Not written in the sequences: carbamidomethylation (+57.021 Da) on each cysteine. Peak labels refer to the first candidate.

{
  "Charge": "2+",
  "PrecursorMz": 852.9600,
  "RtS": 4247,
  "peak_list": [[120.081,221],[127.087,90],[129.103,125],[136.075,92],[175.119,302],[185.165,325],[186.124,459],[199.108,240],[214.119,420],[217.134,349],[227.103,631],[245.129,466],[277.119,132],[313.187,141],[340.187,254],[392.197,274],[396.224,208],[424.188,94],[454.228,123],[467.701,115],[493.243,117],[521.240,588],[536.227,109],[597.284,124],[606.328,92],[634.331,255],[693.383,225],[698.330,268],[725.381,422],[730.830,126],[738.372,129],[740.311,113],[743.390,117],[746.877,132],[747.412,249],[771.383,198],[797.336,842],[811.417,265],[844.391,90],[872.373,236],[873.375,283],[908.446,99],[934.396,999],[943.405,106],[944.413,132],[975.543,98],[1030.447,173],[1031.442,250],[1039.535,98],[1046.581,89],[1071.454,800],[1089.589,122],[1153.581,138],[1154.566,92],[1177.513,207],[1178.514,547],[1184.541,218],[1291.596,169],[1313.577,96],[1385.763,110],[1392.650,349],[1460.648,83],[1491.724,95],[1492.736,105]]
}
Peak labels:
ion	m/z
y1 +R	175.119
y5	597.284
y6 +T	698.330
y7 +L	811.417
y9 +GK[Carbamyl]	1039.535
y10 +N	1153.581
y13++ +PEL	746.877
y6-CH4SO	634.331
y7-CH4SO	747.412
y9-CH4SO	975.543
y10-CH4SO	1089.589
y13-NH3++	738.372
a2	185.165
F immonium	120.081
Peptide candidates:
1. VIPELNGK[Carbamyl]LTGM[Oxidation]AFR	0.40
2. anything else	0.60

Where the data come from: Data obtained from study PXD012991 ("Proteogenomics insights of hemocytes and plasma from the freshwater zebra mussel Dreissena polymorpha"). Sample from Dreissena polymorpha. Proteogenomic study of zebra mussel hemolymph combining RNA-seq-derived protein databases with shotgun proteomics to discover immune proteins in hemocytes and plasma. Four hemolymph-derived protein samples were analysed. The proteins had been digested by trypsin. The data come from Q Exactive.